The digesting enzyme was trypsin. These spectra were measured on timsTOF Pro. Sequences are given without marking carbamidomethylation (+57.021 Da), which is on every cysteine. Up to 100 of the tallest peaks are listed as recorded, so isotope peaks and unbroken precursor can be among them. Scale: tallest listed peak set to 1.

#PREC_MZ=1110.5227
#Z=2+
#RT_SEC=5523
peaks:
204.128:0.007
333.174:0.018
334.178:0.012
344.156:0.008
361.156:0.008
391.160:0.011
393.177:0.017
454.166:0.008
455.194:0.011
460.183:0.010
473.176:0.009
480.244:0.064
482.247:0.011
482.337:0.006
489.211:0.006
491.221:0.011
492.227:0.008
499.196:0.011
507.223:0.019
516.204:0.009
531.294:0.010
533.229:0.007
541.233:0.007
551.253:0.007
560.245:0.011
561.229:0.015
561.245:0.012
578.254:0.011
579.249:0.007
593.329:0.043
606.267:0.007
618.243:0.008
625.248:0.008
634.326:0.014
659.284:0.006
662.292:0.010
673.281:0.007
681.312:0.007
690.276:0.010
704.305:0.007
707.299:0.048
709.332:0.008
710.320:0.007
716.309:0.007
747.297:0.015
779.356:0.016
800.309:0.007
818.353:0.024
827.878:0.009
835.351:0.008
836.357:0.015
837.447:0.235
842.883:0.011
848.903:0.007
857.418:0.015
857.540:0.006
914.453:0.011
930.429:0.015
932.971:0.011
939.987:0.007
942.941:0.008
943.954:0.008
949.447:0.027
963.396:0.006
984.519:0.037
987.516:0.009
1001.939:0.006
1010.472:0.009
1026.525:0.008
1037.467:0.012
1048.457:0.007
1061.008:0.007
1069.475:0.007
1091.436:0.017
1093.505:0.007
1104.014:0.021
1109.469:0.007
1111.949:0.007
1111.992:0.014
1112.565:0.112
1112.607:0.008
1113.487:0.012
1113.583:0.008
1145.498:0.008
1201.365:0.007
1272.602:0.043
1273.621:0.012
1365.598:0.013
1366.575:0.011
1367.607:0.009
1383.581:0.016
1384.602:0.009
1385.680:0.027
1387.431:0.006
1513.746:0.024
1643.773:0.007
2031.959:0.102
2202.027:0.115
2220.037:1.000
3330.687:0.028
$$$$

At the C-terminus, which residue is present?
That is lysine (K).

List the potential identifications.
TSFGNAEGALCQFPFLFEGK, probability 99%

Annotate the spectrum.
2220.04,parent+
837.45,y7+
1112.57,y9+
2031.96,y18+
480.24,y4+
707.30,b7+
1272.60,y10+
593.33,y5+
984.52,y8+
1385.68,y11+
1513.75,y13+
507.22,b5+
333.17,y3+
1091.44,b11-NH3+
393.18,b4+
1383.58,b13+
930.43,b10-H2O+
747.30,b8-NH3+
561.23,b6-NH3+
857.42,y15++
634.33,int(PFLFE)
1365.60,b13-H2O+
1366.58,b13-NH3+
578.25,b6+
560.25,b6-H2O+
690.28,b7-NH3+
835.35,b9+
942.94,y17++
848.90,y15-NH3++
489.21,b5-H2O+

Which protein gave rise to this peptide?
Matrix metalloproteinase-9 (MMP9, B5X4C7, Salmo salar), residues 221 to 240.

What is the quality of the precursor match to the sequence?
Computed m/z 1110.5251, giving -2.2 ppm error.